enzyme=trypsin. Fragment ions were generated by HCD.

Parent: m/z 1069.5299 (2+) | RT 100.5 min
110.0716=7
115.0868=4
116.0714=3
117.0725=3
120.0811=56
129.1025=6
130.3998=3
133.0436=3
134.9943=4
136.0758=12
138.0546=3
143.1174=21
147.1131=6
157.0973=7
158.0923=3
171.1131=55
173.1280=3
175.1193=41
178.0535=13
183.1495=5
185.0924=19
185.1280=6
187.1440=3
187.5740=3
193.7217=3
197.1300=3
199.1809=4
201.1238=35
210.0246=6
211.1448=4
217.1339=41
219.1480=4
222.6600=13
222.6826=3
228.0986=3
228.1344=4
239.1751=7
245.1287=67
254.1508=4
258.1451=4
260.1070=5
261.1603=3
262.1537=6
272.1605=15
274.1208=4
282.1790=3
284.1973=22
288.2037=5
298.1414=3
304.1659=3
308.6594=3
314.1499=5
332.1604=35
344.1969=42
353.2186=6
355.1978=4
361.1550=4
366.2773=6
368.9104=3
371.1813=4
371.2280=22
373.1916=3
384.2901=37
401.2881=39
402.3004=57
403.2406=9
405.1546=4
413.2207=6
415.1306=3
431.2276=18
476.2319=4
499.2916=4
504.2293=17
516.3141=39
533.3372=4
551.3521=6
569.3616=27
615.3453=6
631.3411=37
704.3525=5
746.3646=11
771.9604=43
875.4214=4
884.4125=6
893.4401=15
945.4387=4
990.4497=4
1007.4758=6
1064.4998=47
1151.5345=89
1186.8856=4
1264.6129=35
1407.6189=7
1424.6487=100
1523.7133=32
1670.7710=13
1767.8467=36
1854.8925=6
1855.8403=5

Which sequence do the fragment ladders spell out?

A precursor at m/z 1069.5299 with charge 2+ means a neutral mass of 2137.045 Da.

y series | from C-terminus | start H2O + H+ (19.018):
y1 175.1193: +156.1015 = R
y2 288.2037: +113.0844 = L/I
y3 401.2881: +113.0844 = L/I
y4 516.3141: +115.0260 = D
y5 631.3411: +115.0270 = D
y6 746.3646: +115.0235 = D
y7 893.4401: +147.0755 = F
y8 1007.4758: +114.0357 = N
y9 1064.4998: +57.0240 = G
y10 1151.5345: +87.0347 = S
y11 1264.6129: +113.0784 = L/I
y12 1424.6487: +160.0358 = C(+57.02)
y13 1523.7133: +99.0646 = V
y14 1670.7710: +147.0577 = F
What remains between the final y ion and the whole peptide (MH+)? 467.28 = an unassigned stretch

From the N-terminus, the b series, with one proton (1.007) as its origin:
b2 171.1131: +170.1058 = a gap (could be A + V, or G + L/I, in either order)
b3 284.1973: +113.0842 = L/I
b4 371.2280: +87.0307 = S
b6 615.3453: +244.1173 = a gap (could be F + P, or L/I + M, in either order)

b 371.2280 plus y 1670.7710 differs from the neutral mass plus two protons by 97.06 = P

That gives [170.1058 Da]LSPFVC(+57.02)LSGNFDDDLLR; these steps do not settle the rest. Mass does not tell L from I, so L stands for either.

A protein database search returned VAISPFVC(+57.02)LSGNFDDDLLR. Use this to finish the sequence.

VA accounts for the 170.1058 gap (calc. 170.106).
Total: 2137.051 Da calculated, 2137.045 Da from the precursor.

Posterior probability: 99%
Annotated peaks:
  120.0811 imm. F
  133.0436 imm. C(cam)
  143.1174 a2
  157.0973 int(SP-CO)
  158.0923 y1-NH3
  171.1131 b2
  173.1280 int(IS-CO)
  175.1193 y1
  185.0924 int(SP)
  185.1280 int(AI)
  201.1238 int(IS)
  217.1339 int(PF-CO)
  245.1287 int(PF)
  254.1508 int(AIS-H2O)
  258.1451 int(LSG)
  260.1070 int(VC(+57.02))
  272.1605 int(AIS)
  274.1208 int(C(+57.02)L)
  284.1973 b3
  288.2037 y2
  314.1499 int(SPF-H2O)
  332.1604 int(SPF)
  344.1969 int(PFV)
  353.2186 b4-H2O
  361.1550 int(C(+57.02)LS)
  371.2280 b4
  373.1916 int(VC(+57.02)L)
  401.2881 y3
  431.2276 int(SPFV)
  499.2916 y4-NH3
  504.2293 int(PFVC(+57.02))
  516.3141 y4
  615.3453 b6
  631.3411 y5
  746.3646 y6
  875.4214 y7-H2O
  884.4125 y15 2+
  893.4401 y7
  990.4497 y8-NH3
  1007.4758 y8
  1064.4998 y9
  1151.5345 y10
  1264.6129 y11
  1407.6189 y12-NH3
  1424.6487 y12
  1523.7133 y13
  1670.7710 y14
  1767.8467 y15
  1854.8925 y16